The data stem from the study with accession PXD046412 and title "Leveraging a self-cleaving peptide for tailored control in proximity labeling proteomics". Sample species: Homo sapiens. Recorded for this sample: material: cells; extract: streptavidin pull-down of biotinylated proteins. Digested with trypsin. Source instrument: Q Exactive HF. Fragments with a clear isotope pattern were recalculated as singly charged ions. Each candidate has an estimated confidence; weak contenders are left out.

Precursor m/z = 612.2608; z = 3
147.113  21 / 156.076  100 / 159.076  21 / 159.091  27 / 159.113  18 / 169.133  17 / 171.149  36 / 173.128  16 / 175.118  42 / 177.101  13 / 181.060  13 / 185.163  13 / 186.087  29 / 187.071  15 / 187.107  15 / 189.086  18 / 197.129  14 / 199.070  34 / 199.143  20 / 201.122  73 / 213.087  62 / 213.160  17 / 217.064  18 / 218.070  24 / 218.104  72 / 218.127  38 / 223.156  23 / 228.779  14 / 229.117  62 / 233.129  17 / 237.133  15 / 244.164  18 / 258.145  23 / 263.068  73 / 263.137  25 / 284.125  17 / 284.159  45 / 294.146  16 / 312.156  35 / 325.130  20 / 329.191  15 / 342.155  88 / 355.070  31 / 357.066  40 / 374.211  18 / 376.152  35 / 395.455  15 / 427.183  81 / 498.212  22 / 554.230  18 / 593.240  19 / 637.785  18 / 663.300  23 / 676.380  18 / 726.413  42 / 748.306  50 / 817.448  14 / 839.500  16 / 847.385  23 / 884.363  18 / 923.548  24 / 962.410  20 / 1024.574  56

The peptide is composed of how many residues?
Peptide length = 16 residues.

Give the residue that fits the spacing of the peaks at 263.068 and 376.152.
With a residue mass of 113.084, leucine or isoleucine (L/I) matches the gap of 113.084.

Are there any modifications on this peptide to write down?
Yes, this peptide carries oxidation on M1.

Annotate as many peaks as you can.
156.076 y1, 342.155 y2, 554.230 y4, 748.306 y6, 847.385 y7, 962.410 y8, 263.068 b2, 376.152 b3, 593.240 y5-H2O, 199.070 b2-CH4SO, 312.156 b3-CH4SO, 427.183 b4-CH4SO, 284.125 internal-DAP, 159.091 Imm-W

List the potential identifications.
1. M(+15.99)DIDAPDVDVHGPDWH (prob. 0.99)

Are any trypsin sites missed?
No missed cleavages.

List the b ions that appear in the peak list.
b2 and b3.